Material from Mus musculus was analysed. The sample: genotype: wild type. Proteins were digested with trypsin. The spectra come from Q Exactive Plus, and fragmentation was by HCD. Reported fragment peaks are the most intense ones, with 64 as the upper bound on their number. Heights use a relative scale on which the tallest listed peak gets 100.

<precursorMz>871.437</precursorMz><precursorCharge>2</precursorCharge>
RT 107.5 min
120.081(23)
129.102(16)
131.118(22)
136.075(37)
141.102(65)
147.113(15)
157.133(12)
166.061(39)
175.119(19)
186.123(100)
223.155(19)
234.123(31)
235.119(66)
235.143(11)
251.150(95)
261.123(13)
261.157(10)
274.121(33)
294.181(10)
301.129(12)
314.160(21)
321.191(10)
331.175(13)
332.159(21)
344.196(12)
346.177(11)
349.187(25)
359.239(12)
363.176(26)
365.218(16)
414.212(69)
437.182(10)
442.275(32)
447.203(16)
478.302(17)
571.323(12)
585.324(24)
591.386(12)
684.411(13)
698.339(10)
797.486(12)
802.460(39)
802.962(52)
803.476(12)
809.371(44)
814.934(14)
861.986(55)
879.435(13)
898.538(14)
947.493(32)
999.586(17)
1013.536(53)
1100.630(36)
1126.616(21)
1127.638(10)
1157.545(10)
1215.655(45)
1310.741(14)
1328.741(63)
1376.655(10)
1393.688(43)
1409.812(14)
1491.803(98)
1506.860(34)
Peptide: (cam)-KYPYWPHQPIENL
Confidence: 0.15
Runners-up: K(cam)YPYWPHQPIENL (0.15)
The doubt is over which residue is modified.
Neutral mass: 1740.859 Da
Annotated peaks for the leading candidate: 186.123 = b1 | 1393.688 = y11 | 136.075 = imm Y | 947.493 = y8 | 349.187 = b2 | 585.324 = y5 | 332.159 = b2-NH3 | 331.175 = b2-H2O | 1157.545 = b8 | 1376.655 = y11-NH3 | 321.191 = a2